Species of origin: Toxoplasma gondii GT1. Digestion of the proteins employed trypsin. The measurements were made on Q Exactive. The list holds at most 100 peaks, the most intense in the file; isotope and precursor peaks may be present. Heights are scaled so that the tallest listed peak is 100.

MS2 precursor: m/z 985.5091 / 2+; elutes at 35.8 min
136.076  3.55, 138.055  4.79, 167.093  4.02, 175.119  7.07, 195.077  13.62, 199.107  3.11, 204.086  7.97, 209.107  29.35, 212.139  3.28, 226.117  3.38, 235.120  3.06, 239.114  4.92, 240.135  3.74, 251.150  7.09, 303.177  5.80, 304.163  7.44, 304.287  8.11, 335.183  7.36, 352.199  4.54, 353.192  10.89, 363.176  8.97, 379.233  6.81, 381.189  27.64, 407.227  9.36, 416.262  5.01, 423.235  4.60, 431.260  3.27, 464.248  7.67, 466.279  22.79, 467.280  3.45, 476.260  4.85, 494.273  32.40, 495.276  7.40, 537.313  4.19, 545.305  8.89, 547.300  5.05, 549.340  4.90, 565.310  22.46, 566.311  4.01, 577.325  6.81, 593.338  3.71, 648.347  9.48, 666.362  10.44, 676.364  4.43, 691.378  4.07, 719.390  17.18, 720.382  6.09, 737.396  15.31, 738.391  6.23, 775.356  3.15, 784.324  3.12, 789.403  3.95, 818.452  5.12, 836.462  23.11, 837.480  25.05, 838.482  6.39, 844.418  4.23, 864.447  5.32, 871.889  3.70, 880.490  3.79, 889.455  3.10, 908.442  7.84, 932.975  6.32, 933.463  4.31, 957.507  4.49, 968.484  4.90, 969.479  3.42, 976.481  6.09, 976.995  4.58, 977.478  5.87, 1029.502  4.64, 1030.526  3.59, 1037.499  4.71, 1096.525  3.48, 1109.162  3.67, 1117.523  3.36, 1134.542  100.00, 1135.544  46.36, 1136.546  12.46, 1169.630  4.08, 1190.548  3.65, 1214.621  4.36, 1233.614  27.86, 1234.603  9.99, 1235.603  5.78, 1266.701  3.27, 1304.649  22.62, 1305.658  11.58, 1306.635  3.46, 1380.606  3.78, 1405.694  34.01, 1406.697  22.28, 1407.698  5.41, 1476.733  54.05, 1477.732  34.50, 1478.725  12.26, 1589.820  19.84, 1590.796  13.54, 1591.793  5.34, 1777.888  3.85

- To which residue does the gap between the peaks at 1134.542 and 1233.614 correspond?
  A residue mass of 99.068, that of valine (V), matches the observed gap of 99.072.

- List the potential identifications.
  {"AATHLATAVPEFSEELQR": "99%"}

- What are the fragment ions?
  y1 (175.119); y2 (303.177); y3 (416.262); y4 (545.305); y7 (908.442); y8 (1037.499); y9 (1134.542); y10 (1233.614); y11 (1304.649); y12 (1405.694); y13 (1476.733); y14 (1589.820); b4 (381.189); b5 (494.273); b6 (565.310); b7 (666.362); b8 (737.396); b9 (836.462); y9-NH3 (1117.523); b3-H2O (226.117); b4-H2O (363.176); b5-H2O (476.260); b6-H2O (547.300); b7-H2O (648.347); b8-H2O (719.390); b9-H2O (818.452); b17-H2O (1777.888); a4 (353.192); a5 (466.279); a6 (537.313); precursor-NH3(2+) (976.995); int TH (239.114); int HL (251.150); int THL (352.199); int ATHL (423.235); a5 13C (467.280); b5 13C (495.276); b6 13C (566.311); y9 13C (1135.544); y9 13C2 (1136.546); y11 13C (1305.658); y12 13C (1406.697); y12 13C2 (1407.698); y13 13C (1477.732); y13 13C2 (1478.725)

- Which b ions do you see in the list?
  b4, b5, b6, b7, b8 and b9.

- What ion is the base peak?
  The peak at m/z 1134.542 is assigned to y9, which represents the last 9 residues (PEFSEELQR), charge 1+.